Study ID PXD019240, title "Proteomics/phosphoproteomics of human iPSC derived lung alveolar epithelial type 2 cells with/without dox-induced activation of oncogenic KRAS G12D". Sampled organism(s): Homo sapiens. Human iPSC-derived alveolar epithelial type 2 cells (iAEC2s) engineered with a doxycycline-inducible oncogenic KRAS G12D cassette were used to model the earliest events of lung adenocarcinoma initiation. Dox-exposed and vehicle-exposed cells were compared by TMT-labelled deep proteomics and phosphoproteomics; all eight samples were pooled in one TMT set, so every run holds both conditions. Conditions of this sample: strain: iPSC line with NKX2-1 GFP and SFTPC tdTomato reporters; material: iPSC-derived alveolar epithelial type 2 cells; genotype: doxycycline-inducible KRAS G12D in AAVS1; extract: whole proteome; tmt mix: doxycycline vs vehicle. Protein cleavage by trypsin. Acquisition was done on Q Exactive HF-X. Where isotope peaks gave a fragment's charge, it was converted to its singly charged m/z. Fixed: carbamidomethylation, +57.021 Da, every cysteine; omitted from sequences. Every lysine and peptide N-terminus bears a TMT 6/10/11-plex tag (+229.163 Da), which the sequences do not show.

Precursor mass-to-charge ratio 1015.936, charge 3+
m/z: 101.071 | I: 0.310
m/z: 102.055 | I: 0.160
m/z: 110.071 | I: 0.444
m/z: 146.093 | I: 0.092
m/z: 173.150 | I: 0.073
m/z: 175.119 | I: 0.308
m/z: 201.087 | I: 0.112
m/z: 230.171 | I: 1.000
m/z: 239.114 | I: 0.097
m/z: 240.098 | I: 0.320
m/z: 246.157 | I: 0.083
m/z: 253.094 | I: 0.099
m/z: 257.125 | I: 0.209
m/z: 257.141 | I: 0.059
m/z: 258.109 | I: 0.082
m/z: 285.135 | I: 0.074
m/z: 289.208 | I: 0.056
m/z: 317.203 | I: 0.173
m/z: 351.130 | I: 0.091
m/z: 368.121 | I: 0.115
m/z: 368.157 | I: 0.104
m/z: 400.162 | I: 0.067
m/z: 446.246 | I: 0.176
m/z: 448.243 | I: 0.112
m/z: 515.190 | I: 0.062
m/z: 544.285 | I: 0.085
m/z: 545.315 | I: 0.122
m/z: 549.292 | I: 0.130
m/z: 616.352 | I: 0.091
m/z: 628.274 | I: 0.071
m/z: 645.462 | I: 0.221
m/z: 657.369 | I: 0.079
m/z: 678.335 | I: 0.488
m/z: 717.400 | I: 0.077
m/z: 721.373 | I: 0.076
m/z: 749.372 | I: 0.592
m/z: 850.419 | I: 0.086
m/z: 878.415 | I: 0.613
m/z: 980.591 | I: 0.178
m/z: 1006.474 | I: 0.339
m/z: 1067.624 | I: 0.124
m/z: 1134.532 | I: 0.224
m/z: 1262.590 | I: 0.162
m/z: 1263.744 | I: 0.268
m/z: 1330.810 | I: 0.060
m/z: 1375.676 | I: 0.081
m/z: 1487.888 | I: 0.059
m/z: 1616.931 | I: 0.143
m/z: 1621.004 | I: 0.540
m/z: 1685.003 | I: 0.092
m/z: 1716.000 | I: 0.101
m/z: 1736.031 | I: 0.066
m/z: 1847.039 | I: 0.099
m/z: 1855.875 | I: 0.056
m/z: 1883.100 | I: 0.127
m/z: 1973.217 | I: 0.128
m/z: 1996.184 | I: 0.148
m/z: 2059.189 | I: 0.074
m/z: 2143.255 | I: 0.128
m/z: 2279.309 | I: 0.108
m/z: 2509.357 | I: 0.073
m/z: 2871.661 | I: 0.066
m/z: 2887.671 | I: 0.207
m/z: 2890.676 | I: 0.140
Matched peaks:
mz,ion
175.119,y_1 +R
645.462,y_3 +KI
1330.810,y_10
1973.217,y_14
317.203,b_1 +S
446.246,b_2 +E
545.315,b_3 +V
616.352,b_4 +A
717.400,b_5 +T
1487.888,b_11
1616.931,b_12 +E
1716.000,b_13 +V
1847.039,b_14 +M
2059.189,b_16 +LV
289.208,a_1
102.055,imm E
230.171,tag ion
Interpretation: SEVATLTAAGKEVMLVGIGDKIR
Certainty: 99%
Elemental formula: C126[13C]12H240N31[15N]3O39S; Calculated monoisotopic mass: 3044.7876 Da; Intensity explained: 28%; Bonds covered: 13 of 22; Protein match: ATP synthase F(1) complex subunit gamma, mitochondrial (ATP5F1C, P36542); Protein positions: 116-138; Taxon: Homo sapiens